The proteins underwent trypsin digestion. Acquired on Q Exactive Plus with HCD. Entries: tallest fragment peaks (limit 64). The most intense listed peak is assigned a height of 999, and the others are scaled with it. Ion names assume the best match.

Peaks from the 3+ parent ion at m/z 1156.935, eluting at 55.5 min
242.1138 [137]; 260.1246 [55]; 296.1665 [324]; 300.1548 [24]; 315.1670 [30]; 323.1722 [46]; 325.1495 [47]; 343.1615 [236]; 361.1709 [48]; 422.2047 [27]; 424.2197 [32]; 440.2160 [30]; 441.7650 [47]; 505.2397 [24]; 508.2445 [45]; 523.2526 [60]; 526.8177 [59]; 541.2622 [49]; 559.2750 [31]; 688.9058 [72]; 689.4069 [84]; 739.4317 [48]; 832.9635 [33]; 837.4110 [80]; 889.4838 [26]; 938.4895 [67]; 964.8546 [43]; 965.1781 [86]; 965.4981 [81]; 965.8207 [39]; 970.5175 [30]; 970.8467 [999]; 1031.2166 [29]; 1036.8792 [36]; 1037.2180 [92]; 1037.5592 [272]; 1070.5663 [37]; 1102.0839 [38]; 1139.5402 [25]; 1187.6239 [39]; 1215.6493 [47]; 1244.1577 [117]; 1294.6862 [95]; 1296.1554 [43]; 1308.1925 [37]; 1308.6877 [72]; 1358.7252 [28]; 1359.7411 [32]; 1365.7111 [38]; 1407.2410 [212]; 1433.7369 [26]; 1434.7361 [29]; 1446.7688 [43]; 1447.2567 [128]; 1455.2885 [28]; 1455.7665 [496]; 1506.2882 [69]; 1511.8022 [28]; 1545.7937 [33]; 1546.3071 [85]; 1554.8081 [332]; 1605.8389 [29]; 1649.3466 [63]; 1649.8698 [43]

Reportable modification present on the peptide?
Yep: a heavy SILAC label on R30 and a heavy SILAC label on R34.

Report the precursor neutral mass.
Taking the proton mass 1.00728 off the m/z and then multiplying by 3 gives 3467.783 Da.

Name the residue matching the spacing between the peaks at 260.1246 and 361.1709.
The spacing of 101.0463 matches threonine (T), whose residue mass is 101.0477.

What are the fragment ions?
296.1665 -> y2+ +DR[+6.0201]; 508.2445 -> y4+ +PD; 441.7650 -> y7++ +IVR[+6.0201]; 526.8177 -> y9++ +AV; 688.9058 -> y12++ +PQV; 739.4317 -> y13++ +T; 889.4838 -> y16++ +NGE; 1037.5592 -> y19++ +PQA; 1102.0839 -> y20++ +E; 1215.6493 -> y23++ +GGL; 1244.1577 -> y24++ +G; 1294.6862 -> y25++ +T; 1358.7252 -> y26++ +Q; 1407.2410 -> y27++ +P; 1455.7665 -> y28++ +P; 1506.2882 -> y29++ +T; 1554.8081 -> y30++ +P; 1070.5663 -> y31+++ +T; 260.1246 -> b3+ +TAS; 361.1709 -> b4+ +T; 559.2750 -> b6+ +PT; 1446.7688 -> y28-H2O++; 1447.2567 -> y28-NH3++; 1545.7937 -> y30-H2O++; 1546.3071 -> y30-NH3++; 242.1138 -> b3-H2O+; 343.1615 -> b4-H2O+; 440.2160 -> b5-H2O+; 541.2622 -> b6-H2O+; 300.1548 -> int TPT; 323.1722 -> int PPQ; 424.2197 -> int TPPQ; 689.4069 -> y12++ M+1

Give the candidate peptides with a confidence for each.
TASTPTPPQTGGGLEPQANGETPQVAVIVR[+6.0201]PDDR[+6.0201] (very high, 99%)